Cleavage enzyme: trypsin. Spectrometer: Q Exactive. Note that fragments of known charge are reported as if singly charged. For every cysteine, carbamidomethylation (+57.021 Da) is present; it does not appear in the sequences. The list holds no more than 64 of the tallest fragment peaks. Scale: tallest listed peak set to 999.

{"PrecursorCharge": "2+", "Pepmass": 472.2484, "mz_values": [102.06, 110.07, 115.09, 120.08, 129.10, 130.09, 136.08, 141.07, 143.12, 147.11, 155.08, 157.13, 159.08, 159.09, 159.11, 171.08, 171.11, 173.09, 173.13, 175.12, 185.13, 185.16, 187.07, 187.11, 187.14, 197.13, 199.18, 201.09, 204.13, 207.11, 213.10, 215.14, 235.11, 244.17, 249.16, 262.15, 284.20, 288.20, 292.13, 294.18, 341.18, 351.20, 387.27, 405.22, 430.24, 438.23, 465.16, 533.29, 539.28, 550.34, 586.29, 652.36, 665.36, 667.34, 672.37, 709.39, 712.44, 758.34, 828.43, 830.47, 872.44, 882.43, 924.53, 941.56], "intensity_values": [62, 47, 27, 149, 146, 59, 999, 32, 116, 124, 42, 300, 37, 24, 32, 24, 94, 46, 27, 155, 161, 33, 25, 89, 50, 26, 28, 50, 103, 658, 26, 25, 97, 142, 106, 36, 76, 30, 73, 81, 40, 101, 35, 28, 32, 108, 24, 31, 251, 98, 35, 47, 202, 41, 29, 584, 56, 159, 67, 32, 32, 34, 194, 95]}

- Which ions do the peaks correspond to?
  120.08 is F immonium | 129.10 is y1-18 | 130.09 is y1-17 | 136.08 is Y immonium | 143.12 is int GI-28 | 147.11 is y1 | 171.11 is int GI | 187.11 is y2-17 | 187.14 is int IT-28 | 197.13 is int IT-18 | 204.13 is y2 | 207.11 is a2 | 215.14 is int IT | 235.11 is b2 | 292.13 is b3 | 351.20 is y3 | 405.22 is b4 | 438.23 is y4 | 539.28 is y5 | 652.36 is y6 | 709.39 is y7 | 872.44 is y8

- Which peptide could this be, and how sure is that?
  1. AYGITSFGK (very strong, 99%)

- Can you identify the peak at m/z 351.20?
  The peak at m/z 351.20 is the ion y3, which here means the last 3 residues (FGK), charge 1+.

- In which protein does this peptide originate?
  GrpE protein homolog (Tb06.4M18.480, Q584T9), residues 102 to 110.

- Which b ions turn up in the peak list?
  b2, b3 and b4.